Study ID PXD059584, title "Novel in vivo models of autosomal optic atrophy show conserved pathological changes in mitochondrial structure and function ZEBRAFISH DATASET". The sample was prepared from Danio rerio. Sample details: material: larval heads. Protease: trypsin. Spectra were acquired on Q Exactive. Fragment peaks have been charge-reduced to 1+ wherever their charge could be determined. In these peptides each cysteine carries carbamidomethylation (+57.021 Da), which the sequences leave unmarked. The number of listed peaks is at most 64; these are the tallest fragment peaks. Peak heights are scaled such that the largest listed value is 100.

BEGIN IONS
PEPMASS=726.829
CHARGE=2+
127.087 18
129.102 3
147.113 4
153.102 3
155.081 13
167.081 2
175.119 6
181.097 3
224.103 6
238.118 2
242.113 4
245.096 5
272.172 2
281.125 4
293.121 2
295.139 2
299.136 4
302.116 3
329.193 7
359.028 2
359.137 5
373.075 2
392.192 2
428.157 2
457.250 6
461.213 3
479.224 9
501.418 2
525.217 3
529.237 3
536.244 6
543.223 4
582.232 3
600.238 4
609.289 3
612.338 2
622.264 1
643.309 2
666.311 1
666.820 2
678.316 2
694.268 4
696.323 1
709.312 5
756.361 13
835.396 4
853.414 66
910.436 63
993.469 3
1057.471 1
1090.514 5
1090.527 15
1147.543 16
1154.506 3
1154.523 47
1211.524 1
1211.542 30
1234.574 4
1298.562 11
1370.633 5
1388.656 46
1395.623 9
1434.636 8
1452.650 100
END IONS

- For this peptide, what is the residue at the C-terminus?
  Arginine, i.e. R.

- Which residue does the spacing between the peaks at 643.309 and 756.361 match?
  Taking the difference yields 113.052, in agreement with proline (P) with oxidation, residue mass 113.048.

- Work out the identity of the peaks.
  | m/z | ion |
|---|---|
| 127.087 | a2 |
| 155.081 | b2 |
| 175.119 | y1 |
| 224.103 | b3-H2O |
| 242.113 | b3 |
| 245.096 | int PM[+15.9949] |
| 272.172 | y2 |
| 281.125 | b4-H2O |
| 299.136 | b4 |
| 302.116 | int GPM[+15.9949] |
| 329.193 | y3 |
| 359.137 | int GPM[+15.9949]G |
| 457.250 | y4 |
| 479.224 | b6-CH4SO |
| 525.217 | b6-H2O |
| 529.237 | y10^2 |
| 536.244 | b7-CH4SO |
| 543.223 | b6 |
| 582.232 | b7-H2O |
| 600.238 | b7 |
| 643.309 | y6 |
| 756.361 | y7 |
| 835.396 | y8-H2O |
| 853.414 | y8 |
| 910.436 | y9 |
| 993.469 | y10-CH4SO |
| 1057.471 | y10 |
| 1090.527 | y11-CH4SO |
| 1147.543 | y12-CH4SO |
| 1154.523 | y11 |
| 1211.542 | y12 |
| 1234.574 | y13-CH4SO |
| 1395.623 | y14 |
| 1452.650 | p |

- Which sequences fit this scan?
  #1 GPSGPM[+15.9949]GPP[+15.9949]GEQGPR (0.90)

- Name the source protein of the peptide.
  Collagen type II, alpha-1b (col2a1b, L0S5L0), residues 126 to 140.

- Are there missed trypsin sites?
  None present.

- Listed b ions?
  b2, b3, b4, b6 and b7.

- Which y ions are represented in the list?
  y1, y2, y3, y4, y6, y7, y8, y9, y10, y11, y12 and y14.